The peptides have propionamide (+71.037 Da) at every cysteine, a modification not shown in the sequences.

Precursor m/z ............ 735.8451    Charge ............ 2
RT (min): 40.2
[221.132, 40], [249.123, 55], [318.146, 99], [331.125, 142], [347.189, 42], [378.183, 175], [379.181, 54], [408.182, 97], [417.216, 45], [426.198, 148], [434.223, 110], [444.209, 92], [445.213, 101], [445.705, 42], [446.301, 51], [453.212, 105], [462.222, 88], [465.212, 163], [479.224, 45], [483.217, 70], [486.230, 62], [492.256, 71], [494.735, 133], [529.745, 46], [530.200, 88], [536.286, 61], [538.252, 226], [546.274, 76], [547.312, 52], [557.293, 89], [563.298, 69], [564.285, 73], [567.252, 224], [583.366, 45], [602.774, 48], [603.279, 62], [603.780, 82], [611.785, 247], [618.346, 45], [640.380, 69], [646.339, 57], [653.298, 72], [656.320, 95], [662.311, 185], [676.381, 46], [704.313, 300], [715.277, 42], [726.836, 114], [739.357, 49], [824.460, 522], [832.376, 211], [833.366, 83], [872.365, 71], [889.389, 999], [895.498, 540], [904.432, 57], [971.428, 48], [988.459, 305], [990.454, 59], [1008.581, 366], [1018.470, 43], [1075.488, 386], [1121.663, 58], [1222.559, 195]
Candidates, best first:
* FTFSVGQHNYDR, 0.99
Modified residues: none
Molecular formula: C66H91N19O20
Theoretical neutral mass: 1469.6688 Da
Mass error: +4.7 ppm
Backbone bonds with an ion: 9 of 11
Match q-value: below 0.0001
Measured neutral mass: 1469.676 Da
Cleavage: one end was not made by the enzyme
Order not fixed by the main ion series: Y10-R12
Assigned peaks:
889.389 → y7
1075.488 → y9
988.459 → y8
704.313 → y5
611.785 → y10++
538.252 → y9++
567.252 → y4
832.376 → y6
1222.559 → y10
662.311 → y11++
378.183 → b3-H2O
465.212 → b4-H2O
494.735 → y8++
726.836 → precursor-H2O++
453.212 → y3
408.182 → y6-NH3++
444.209 → b8-NH3++
530.200 → int HNYD
603.780 → y10-NH3++ 13C
564.285 → b5-H2O
653.298 → y11-H2O++
872.365 → y7-NH3
483.217 → b4
603.279 → y10-NH3++
904.432 → b8
249.123 → b2
602.774 → y10-H2O++
971.428 → y8-NH3
529.745 → y9-NH3++
1018.470 → b9
221.132 → a2

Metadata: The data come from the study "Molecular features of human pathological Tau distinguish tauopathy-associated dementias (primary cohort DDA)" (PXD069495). The sample derives from Homo sapiens. Recorded for this sample: material: cerebral cortex; clinical group: chronic traumatic encephalopathy; extract: sarkosyl-insoluble fraction. The peptides come from proteins digested with trypsin. Spectrometer: timsTOF Pro.